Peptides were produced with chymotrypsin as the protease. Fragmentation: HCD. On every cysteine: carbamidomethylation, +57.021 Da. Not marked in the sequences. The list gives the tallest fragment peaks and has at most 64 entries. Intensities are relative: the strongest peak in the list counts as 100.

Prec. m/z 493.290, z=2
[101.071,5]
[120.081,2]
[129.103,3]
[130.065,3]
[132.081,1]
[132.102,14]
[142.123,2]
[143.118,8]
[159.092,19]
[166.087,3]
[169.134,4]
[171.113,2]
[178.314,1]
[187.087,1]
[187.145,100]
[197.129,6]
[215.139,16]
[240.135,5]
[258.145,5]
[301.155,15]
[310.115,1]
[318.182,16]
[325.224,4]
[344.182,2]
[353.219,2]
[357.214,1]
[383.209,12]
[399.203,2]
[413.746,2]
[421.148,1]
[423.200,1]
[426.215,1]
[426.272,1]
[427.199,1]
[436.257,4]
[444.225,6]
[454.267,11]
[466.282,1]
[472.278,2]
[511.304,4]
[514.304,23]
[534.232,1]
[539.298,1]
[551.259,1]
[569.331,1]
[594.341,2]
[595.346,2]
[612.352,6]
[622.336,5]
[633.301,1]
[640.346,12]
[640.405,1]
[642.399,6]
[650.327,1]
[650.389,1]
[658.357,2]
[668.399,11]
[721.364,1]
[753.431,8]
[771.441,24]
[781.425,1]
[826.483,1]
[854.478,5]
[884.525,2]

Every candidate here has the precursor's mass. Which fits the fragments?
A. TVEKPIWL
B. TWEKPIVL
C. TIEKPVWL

Select C (TIEKPVWL). b and y ions matched in the spectrum: 5 for A, 3 for B and 12 for C.

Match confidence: secure, 99%
Assigned peaks: 132.102 -> y1; 159.092 -> W immonium; 187.145 -> a2; 197.129 -> b2-H2O; 215.139 -> b2; 240.135 -> internal EK-H2O; 258.145 -> internal EK; 318.182 -> y2; 325.224 -> internal KPV; 344.182 -> b3; 383.209 -> internal PVW; 454.267 -> b4-H2O; 472.278 -> b4; 511.304 -> internal KPVW; 514.304 -> y4; 569.331 -> b5; 640.405 -> a6; 642.399 -> y5; 650.389 -> b6-H2O; 668.399 -> b6; 753.431 -> y6-H2O; 771.441 -> y6; 826.483 -> a7; 854.478 -> b7; 884.525 -> y7